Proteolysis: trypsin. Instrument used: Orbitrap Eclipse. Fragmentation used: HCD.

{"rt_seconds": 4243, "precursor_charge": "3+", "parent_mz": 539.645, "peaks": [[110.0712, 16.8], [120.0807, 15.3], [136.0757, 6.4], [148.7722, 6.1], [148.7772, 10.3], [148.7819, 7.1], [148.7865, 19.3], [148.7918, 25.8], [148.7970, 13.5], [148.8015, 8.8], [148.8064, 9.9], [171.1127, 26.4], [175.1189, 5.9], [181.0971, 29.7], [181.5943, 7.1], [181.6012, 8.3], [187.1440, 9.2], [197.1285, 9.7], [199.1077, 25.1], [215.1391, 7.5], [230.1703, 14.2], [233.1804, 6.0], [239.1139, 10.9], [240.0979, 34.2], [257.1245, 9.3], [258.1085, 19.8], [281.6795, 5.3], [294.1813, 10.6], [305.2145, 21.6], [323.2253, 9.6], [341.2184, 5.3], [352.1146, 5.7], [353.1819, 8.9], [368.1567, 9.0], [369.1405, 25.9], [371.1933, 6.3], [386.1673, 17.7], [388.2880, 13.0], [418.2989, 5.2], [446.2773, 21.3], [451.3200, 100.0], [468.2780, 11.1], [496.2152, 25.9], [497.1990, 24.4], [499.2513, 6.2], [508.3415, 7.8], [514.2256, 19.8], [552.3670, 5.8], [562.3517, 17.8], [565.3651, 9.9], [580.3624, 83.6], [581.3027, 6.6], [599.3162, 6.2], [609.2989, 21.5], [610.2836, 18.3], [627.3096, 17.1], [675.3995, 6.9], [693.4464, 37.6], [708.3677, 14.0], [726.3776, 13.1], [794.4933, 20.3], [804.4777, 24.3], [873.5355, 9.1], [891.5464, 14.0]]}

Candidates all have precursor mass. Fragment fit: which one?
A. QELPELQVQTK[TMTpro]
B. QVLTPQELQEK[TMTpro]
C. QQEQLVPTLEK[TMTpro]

C - QQEQLVPTLEK[TMTpro]. Ion matches (b and y): 4 for A, 3 for B and 11 for C.

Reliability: 99%
Ions assigned:
451.3200,y1
580.3624,y2
693.4464,y3
794.4933,y4
891.5464,y5
446.2773,y5(2+)
257.1245,b2
386.1673,b3
514.2256,b4
627.3096,b5
726.3776,b6
562.3517,y2-18
281.6795,y2-18(2+)
873.5355,y5-18
239.1139,b2-18
240.0979,b2-17
368.1567,b3-18
369.1405,b3-17
496.2152,b4-18
497.1990,b4-17
609.2989,b5-18
610.2836,b5-17
708.3677,b6-18
599.3162,a5
171.1127,int PT-28
181.0971,int PT-18
187.1440,int TL-28
197.1285,int VP
199.1077,int PT
215.1391,int TL
258.1085,int QE
341.2184,int QLV
353.1819,int EQL-18
371.1933,int EQL
499.2513,int QEQL
305.2145,tag ion